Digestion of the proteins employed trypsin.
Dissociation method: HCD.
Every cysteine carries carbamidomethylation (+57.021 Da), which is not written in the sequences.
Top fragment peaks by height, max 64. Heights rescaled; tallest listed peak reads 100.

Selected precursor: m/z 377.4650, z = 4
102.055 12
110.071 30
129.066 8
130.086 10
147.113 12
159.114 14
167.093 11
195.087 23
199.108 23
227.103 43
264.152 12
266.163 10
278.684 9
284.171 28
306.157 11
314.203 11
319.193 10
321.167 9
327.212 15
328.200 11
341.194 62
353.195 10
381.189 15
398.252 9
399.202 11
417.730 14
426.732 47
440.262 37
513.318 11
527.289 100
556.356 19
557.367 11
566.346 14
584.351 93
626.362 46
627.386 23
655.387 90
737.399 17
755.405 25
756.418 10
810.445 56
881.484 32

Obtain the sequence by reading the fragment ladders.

The neutral mass is 1505.831 Da for the 4+ precursor at m/z 377.4650.

The y series is read from the C-terminus and starts from water plus a proton (19.018):
y1 147.113: +128.095 = K
y2 284.171: +137.058 = H
y3 341.194: +57.023 = G
y4 440.262: +99.068 = V
y5 527.289: +87.027 = S
y6 626.362: +99.073 = V
y7 755.405: +129.043 = E
From the end of the y ladder to the whole peptide (MH+): 751.43 = a stretch that the mass alone does not identify

b series | from N-terminus | start H+ (1.007):
b(n) 129.066: +128.059 = a gap that may be Q, or A + G (this step gives no order)
b(n) 398.252: +269.186 = a gap that may be L/I + R (this step gives no order)
b(n) 584.351: +186.099 = a gap that may be W, or S + V (this step gives no order)
b(n) 655.387: +71.036 = A
b(n) 881.484: +226.097 = a gap that may be E + P (this step gives no order)

The complement of y 755.405 lies 97.05 from b 655.387: P

That gives [gap 128.059][gap 269.186][gap 186.099]APEVSVGHK; these steps do not settle the rest.

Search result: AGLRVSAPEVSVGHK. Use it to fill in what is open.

- AG: calculated 128.059, observed 128.059
- LR: calculated 269.185, observed 269.186
- VS: calculated 186.100, observed 186.099
Calculated mass 1505.831 Da; observed 1505.831 Da.

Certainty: very strong
Fragment ions: 102.055 = imm(E) | 110.071 = imm(H) | 129.066 = b2 | 130.086 = y1-NH3 | 147.113 = y1 | 167.093 = internal-GH-CO | 195.087 = internal-GH | 199.108 = internal-PE-CO | 227.103 = internal-PE | 264.152 = y5++ | 266.163 = y2-H2O | 284.171 = y2 | 319.193 = b7-H2O++ | 327.212 = internal-GLR | 328.200 = b7++ | 341.194 = y3 | 381.189 = internal-SVGH | 398.252 = b4 | 417.730 = y8-H2O++ | 426.732 = y8++ | 440.262 = y4 | 527.289 = y5 | 556.356 = a6 | 566.346 = b6-H2O | 584.351 = b6 | 626.362 = y6 | 655.387 = b7 | 737.399 = y7-H2O | 755.405 = y7 | 881.484 = b9